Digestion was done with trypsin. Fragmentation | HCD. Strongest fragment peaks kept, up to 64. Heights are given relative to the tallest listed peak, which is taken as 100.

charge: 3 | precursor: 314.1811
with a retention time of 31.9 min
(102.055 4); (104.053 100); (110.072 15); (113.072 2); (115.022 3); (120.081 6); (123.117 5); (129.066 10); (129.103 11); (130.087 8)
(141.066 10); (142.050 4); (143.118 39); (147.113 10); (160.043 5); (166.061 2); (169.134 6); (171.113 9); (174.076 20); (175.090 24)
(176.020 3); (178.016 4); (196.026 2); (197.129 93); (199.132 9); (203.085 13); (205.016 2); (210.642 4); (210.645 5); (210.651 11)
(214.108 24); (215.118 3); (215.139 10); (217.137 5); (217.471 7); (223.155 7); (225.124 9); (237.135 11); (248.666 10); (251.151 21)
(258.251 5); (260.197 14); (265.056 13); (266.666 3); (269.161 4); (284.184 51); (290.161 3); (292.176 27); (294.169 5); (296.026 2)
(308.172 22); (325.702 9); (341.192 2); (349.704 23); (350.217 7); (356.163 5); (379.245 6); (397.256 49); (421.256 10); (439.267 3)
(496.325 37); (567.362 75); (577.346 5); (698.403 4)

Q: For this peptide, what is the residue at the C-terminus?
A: The residue is lysine (K).

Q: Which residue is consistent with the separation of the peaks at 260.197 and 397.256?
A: The spacing comes out at 137.059. That corresponds to histidine (H), residue mass 137.059.

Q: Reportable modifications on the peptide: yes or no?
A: Nope.

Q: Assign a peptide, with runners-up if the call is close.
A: ELMAVHLK
Reliability: firm, 99%

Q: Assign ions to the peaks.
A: 104.053: immonium M; 567.362: y5; 284.184: y5^2+; 397.256: y3; 143.118: int(AV-28); 496.325: y4; 175.090: int(MA-28); 349.704: y6^2+; 308.172: int(AVH); 251.151: int(HL); 110.072: immonium H; 260.197: y2; 203.085: int(MA); 237.135: int(VH); 129.103: y1-18; 248.666: y4^2+; 147.113: y1; 215.139: a2; 421.256: int(AVHL); 225.124: b2-18; 171.113: int(AV); 199.132: y3^2+; 130.087: y1-17; 223.155: int(HL-28); 350.217: int(VHL); 379.245: y3-18; 356.163: b3-18; 102.055: a1; 698.403: y6; 341.192: y6-17^2+

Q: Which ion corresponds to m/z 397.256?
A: m/z 397.256 corresponds to y3, i.e. the last 3 residues (HLK), charge 1+.

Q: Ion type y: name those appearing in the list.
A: y1, y2, y3, y4, y5 and y6.

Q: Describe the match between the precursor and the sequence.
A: Since the calculated m/z is 314.1810, the error works out to +0.3 ppm.